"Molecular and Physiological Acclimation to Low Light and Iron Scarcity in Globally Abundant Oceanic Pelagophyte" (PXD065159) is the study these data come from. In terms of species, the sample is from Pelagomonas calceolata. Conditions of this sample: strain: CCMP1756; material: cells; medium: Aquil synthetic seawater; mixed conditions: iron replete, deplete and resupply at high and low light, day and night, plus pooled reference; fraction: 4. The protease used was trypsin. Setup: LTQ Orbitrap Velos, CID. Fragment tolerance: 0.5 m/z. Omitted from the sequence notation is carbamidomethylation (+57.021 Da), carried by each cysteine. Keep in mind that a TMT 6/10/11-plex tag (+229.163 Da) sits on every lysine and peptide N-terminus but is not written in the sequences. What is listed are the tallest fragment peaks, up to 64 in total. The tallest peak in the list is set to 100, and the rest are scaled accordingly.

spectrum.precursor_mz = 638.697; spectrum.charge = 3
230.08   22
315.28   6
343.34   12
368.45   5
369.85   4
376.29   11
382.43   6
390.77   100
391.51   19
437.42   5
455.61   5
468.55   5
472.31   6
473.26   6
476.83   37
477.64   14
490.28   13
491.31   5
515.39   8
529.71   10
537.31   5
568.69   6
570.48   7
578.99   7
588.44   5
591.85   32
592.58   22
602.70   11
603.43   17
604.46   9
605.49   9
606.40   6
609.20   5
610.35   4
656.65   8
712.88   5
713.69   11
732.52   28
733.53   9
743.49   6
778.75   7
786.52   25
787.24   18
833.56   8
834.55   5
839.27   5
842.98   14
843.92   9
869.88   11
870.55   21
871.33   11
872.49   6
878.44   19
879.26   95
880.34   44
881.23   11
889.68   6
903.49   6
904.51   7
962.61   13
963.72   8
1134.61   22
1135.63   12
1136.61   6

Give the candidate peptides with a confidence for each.
LFLETEGDTFKR
Est. probability: 99%

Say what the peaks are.
390.77 = y4^2; 476.83 = y6^2; 591.85 = y8^2; 732.52 = b4; 786.52 = y11^2; 1134.61 = b8; 870.55 = b11^2; 878.44 = y5-NH3; 603.43 = b3; 490.28 = b2; 962.61 = b6; 1135.63 = b8 iso1; 343.34 = b1; 733.53 = b4 iso1; 604.46 = b3 iso1; 515.39 = y2-NH3; 963.72 = b6 iso1; 656.65 = y9^2; 833.56 = b5; 472.31 = b2-H2O; 315.28 = a1; 712.88 = y10^2; 491.31 = b2 iso1; 834.55 = b5 iso1

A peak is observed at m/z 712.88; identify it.
The peak at m/z 712.88 is y10^2: the last 10 residues (LETEGDTFKR), charge 2+.

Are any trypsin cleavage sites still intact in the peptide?
1 in total, after K11.

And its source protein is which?
3-dehydrosphinganine reductase (PECAL_1P05490, A0A8J2WWI1), residues 197 to 208; it is shared, with other genes numbering 1.

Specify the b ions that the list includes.
b1, b2, b3, b4, b5, b6, b8 and b11.